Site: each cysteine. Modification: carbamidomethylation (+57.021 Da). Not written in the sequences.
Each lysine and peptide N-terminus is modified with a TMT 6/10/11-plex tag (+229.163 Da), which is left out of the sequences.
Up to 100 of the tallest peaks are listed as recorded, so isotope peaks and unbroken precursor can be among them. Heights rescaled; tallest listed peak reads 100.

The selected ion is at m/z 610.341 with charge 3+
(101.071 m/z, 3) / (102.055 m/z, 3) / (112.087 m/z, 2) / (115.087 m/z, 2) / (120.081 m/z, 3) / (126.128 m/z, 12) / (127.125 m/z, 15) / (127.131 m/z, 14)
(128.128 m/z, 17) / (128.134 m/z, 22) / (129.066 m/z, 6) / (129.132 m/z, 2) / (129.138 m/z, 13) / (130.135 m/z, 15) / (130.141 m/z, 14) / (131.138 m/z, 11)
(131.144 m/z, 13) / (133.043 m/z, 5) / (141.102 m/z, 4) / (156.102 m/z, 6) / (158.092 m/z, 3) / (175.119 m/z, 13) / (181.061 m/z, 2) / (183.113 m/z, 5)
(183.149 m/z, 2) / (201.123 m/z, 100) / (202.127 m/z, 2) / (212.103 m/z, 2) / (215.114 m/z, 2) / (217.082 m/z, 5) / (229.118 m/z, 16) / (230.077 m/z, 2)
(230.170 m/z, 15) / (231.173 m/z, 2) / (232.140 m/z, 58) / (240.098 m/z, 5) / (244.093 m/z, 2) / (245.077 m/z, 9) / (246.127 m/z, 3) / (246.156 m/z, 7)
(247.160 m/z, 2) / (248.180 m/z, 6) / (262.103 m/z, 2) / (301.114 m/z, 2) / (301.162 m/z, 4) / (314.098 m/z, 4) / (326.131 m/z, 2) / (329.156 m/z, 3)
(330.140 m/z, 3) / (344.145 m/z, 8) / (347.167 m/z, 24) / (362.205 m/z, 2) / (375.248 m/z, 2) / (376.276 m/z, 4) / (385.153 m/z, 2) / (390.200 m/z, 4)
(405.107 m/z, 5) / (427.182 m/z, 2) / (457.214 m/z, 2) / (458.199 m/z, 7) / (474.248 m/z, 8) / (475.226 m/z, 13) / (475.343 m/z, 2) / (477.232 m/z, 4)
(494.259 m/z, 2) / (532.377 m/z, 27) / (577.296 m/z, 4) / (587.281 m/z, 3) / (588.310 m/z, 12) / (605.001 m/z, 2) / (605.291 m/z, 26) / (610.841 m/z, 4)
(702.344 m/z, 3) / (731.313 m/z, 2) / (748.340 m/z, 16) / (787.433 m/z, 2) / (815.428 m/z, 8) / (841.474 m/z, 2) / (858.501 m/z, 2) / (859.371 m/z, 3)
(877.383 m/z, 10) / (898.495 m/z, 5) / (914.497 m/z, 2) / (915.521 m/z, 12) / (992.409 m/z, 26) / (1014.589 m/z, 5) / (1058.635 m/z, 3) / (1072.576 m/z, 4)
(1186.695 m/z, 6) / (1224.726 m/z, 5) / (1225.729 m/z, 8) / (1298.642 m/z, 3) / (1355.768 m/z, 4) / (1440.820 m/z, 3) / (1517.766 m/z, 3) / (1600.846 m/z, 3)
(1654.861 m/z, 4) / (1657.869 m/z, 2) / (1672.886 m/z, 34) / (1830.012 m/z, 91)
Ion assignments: immonium Q (101.071), immonium R-NH3 (112.087), reporter (126.128), reporter (127.125), reporter (127.131), reporter (128.128), reporter (128.134), reporter (129.132), reporter (129.138), reporter (130.135), reporter (130.141), reporter (131.138), reporter (131.144), immonium C(cam) (133.043), y1-NH3 (158.092), y1 (175.119), cleaved tag (230.170), cleaved tag isotope (231.173), a1 (362.205), b1 (390.200), b2 (477.232), y2 (532.377), a3 (577.296), b3-H2O (587.281), b3 (605.291), b4 (702.344), a5 (787.433), b5 (815.428), y5-NH3 (841.474), y5 (858.501), y6-NH3 (898.495), b6 (914.497), y6 (915.521), y7 (1014.589), y9 (1224.726)
Rank 1: CSQPLVGPNDKR, probability 0.99
Monoisotopic mass: 1828.0031 Da
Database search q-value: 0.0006
Protein match: Phosphatidylinositol-3-phosphate phosphatase MTMR1 (MTMR1, Q13613)
Protein positions: 305-316
Observed mass: 1828.001 Da
Residues the ladder does not order: P8-D10

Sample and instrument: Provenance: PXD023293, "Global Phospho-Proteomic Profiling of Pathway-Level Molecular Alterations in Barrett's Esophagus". The sample under study is from Homo sapiens. The sample: material: esophageal biopsy; multiplexed: Barrett's esophagus, paired adjacent normal and non-Barrett's control biopsies. Proteolytic enzyme: trypsin. Instrument used: Q Exactive HF-X. The peak lists were processed by MaxQuant, which moves fragments of known charge to their 1+ m/z.